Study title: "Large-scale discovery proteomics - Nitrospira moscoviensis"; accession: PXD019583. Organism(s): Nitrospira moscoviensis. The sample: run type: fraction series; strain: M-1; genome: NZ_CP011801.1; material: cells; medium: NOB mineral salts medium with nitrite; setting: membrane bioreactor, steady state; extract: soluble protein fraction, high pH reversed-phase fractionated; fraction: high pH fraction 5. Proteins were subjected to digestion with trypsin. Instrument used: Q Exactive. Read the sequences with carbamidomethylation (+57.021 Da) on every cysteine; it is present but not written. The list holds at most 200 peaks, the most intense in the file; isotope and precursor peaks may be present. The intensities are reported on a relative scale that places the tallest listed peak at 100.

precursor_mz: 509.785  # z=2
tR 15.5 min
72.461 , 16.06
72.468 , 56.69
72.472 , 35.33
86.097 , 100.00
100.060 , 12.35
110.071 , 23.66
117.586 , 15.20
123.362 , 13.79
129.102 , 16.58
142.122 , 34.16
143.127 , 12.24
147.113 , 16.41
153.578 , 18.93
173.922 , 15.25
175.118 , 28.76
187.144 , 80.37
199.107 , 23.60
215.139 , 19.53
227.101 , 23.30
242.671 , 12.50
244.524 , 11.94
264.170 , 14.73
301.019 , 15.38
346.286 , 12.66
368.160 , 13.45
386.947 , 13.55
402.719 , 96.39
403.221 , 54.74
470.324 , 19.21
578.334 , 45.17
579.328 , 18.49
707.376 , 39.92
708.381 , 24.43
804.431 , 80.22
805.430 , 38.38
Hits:
- ITPEFQKR (prob. 0.98)
PTMs: none
Molecular formula: C46H75N13O13
Intensity explained: 61%
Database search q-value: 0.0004
Species: Nitrospira moscoviensis
Measured neutral mass: 1017.555 Da
Peak annotations: L/I immonium (86.097), y1 (175.118), a2 (187.144), int(TP) (199.107), b2 (215.139), int(PE) (227.101), y6++ (402.719), y6++ 13C (403.221), y4 (578.334), y5 (707.376), y5 13C (708.381), y6 (804.431), y6 13C (805.430)